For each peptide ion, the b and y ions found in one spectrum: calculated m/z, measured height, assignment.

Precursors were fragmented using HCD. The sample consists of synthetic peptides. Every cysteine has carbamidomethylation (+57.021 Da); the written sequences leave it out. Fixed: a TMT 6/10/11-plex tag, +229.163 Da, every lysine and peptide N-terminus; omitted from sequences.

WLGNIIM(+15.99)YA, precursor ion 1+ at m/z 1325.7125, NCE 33
400.1537 30 y3
416.2495 509 b1
529.3336 400 b2
586.3550 220 b3
700.3979 999 b4
813.4821 939 b5
926.5661 719 b6
1073.6016 130 b7
1236.6648 40 b8

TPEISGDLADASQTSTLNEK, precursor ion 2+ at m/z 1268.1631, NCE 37
331.2179 999 b1
376.2757 559 y1
505.3183 340 y2
557.3132 549 b3
619.3613 430 y3
670.3973 230 b4
732.4453 210 y4
757.4293 100 b5
814.4508 50 b6
833.4930 170 y5
920.5250 210 y6
929.4777 430 b7
1021.5727 200 y7
1042.5618 100 b8
1113.5989 80 b9
1149.6312 50 y8
1228.6259 200 b10
1236.6633 90 y9
1299.6630 40 b11
1307.7004 130 y10
1422.7274 40 y11

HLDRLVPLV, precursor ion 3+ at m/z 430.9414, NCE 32
118.0863 130 y1
328.2231 10 y3
367.2291 20 b1
376.2242 120 b4++
432.7663 190 b5++
482.3005 999 b6++
530.8269 260 b7++
587.3689 210 b8++
595.3401 30 b3
963.5937 10 b6

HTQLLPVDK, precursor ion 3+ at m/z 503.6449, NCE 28
298.6713 559 b3++
344.2156 699 y4++
355.2133 999 b4++
367.2291 20 b1
376.2757 120 y1
400.7576 40 y5++
411.7554 110 b5++
460.2818 20 b6++
468.2768 20 b2
491.3027 250 y2
590.3711 110 y3
596.3354 140 b3
687.4238 809 y4
709.4194 240 b4
800.5079 10 y5
822.5035 200 b5

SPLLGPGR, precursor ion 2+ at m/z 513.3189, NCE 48
175.1190 759 y1
232.1404 40 y2
317.2022 999 b1
329.1932 210 y3
386.2146 400 y4
414.2550 100 b2
499.2987 80 y5
527.3391 819 b3
640.4232 180 b4
697.4446 160 b5
709.4355 300 y7

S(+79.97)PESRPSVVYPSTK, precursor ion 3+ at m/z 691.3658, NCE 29
331.2077 210 y4++
376.2757 210 y1
397.1686 659 b1
412.7394 70 y5++
433.7022 220 b5++
477.3234 60 y2
564.3555 100 y3
575.2787 90 b8++
623.2639 140 b3
624.8130 240 b9++
661.4082 699 y4
706.3447 370 b10++
725.4168 539 y11++
824.4716 170 y5
838.4645 999 y13++
923.5400 50 y6
1206.6931 70 y9

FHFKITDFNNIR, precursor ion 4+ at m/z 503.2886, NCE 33
175.1190 80 y1
257.6524 210 b2++
288.2030 40 y2
331.1866 140 b3++
332.1823 20 y5++
340.2128 999 b4+++
377.2386 120 b1
377.9075 310 b5+++
402.2459 250 y3
411.5901 60 b6+++
449.9324 519 b7+++
450.5961 80 y9+++
498.9552 40 b8+++
509.8156 529 b4++
514.2975 470 b2
516.2889 170 y4
536.9695 20 b9+++
566.3576 110 b5++
616.8814 30 b6++
663.3573 150 y5
674.3949 240 b7++
675.3906 170 y9++
747.9291 20 b8++
748.9248 60 y10++
778.3842 150 y6
879.4319 170 y7
992.5160 40 y8

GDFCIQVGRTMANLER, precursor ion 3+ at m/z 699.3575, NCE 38
175.1190 999 y1
287.1917 50 b1
304.1616 60 y2
402.2186 440 b2
417.2456 50 y3
524.2719 20 y9++
531.2885 50 y4
549.2870 220 b3
573.8060 40 y10++
602.3256 110 y5
631.8293 110 b9++
637.8353 30 y11++
682.3531 60 b10++
709.3177 559 b4
733.3661 120 y6
747.8734 60 b11++
774.3927 40 y13++
783.3919 140 b12++
822.4017 180 b5
834.4138 220 y7
840.4134 470 b13++
847.9269 360 y14++
896.9554 90 b14++
905.4404 20 y15++
950.4603 150 b6
961.4767 190 b15++

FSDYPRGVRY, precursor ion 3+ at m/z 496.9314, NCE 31
182.0812 20 y1
374.2166 390 y6++
377.2386 20 b1
437.2507 10 y3
455.7483 999 y7++
464.2707 30 b2
494.2722 80 y4
498.2610 20 b6++
526.7718 10 b7++
556.7778 20 y9++
576.3060 40 b8++
579.2976 869 b3
742.3609 70 b4

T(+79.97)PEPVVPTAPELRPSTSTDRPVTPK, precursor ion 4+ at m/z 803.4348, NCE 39
237.1679 40 y2++
376.2757 649 y1
385.7523 60 y5++
411.1842 999 b1
463.8029 679 y6++
473.3285 829 y2
521.3163 30 y7++
574.3762 260 y3
595.3458 460 y14+++
615.3562 40 y9++
637.2796 320 b3
665.8801 40 y10++
670.7109 60 y16+++
673.4446 50 y4
694.3900 80 y17+++
709.3961 50 y11++
757.9224 440 y12++
760.4234 749 y19+++
770.4974 400 y5
793.4462 200 y20+++
826.4690 60 y21+++
833.4008 80 b5
858.8199 799 y22+++
892.5150 130 y14++
901.8342 120 y23+++
926.5984 150 y6
932.4692 90 b6
934.1851 220 y24+++
1005.5627 110 y16++
1041.0813 60 y17++
1140.1315 759 y19++
1189.6656 140 y20++
1239.1998 50 y21++
1287.7263 290 y22++
1514.8376 60 y12

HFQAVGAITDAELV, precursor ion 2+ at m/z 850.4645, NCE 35
118.0863 44 y1
231.1703 132 y2
360.2129 29 y3
367.2291 162 b1
470.7637 999 b7++
514.2975 147 b2
527.3058 176 b8++
577.8296 103 b9++
635.3431 338 b10++
642.3561 235 b3
670.8616 88 b11++
713.3932 455 b4
735.3829 44 b12++
812.4617 529 b5
869.4831 308 b6
940.5202 705 b7
1053.6042 220 b8
1154.6520 44 b9
1269.6790 88 b10
1340.7161 15 b11
1469.7587 29 b12

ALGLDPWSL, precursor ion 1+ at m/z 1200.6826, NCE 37
301.2073 599 b1
405.2133 10 y3
414.2914 340 b2
471.3128 629 b3
502.2660 30 y4
584.3969 210 b4
699.4238 999 b5
796.4766 30 b6
982.5559 10 b7